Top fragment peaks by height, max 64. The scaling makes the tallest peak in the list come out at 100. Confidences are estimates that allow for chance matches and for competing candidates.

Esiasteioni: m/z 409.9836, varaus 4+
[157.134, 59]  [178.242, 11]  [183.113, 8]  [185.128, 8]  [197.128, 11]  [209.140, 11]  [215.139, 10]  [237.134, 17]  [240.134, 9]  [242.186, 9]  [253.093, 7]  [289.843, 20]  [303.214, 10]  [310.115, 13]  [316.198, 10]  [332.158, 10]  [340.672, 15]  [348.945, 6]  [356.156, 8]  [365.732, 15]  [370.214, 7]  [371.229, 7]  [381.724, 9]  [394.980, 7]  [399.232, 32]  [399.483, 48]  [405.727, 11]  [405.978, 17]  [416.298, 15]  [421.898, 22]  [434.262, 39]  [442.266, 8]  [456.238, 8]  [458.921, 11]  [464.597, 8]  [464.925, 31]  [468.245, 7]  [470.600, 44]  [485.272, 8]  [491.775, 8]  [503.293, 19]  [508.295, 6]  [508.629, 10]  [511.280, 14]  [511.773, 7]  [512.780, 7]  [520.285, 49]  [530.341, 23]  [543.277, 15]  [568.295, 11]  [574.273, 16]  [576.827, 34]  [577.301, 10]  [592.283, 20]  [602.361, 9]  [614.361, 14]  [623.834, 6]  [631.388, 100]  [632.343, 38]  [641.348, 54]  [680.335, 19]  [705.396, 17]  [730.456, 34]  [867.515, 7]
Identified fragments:
HV-CO internal 209.14
HV internal 237.13
IK internal 242.19
DH internal 253.09
y7 3+ 289.84
y2 303.21
GDH internal 310.12
y5 2+ 316.20
y6 2+ 365.73
IKE internal 371.23
precursor-NH3 4+ 405.73
precursor-NH3 4+ 13C 405.98
y3 416.30
y7 2+ 434.26
b4-NH3 468.25
y12 3+ 470.60
b4 485.27
y8 2+ 491.78
y13 3+ 508.30
y13 3+ 13C 508.63
y9-H2O 2+ 511.28
y9-NH3 2+ 511.77
y9 2+ 520.29
y4 530.34
y10 2+ 576.83
y5-NH3 614.36
y5 631.39
y11-H2O 2+ 632.34
y11 2+ 641.35
y12 2+ 705.40
y6 730.46
y7 867.52
Call: [+43.0058]-AIKELGDHVTNLRK
Chance of being right: 75%
Alternatives: -

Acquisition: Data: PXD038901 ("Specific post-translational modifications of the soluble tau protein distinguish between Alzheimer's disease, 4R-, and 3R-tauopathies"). In terms of species, the sample is from Homo sapiens. Proteins were cut into peptides with trypsin. Spectra were recorded on Orbitrap Fusion Lumos using HCD fragmentation.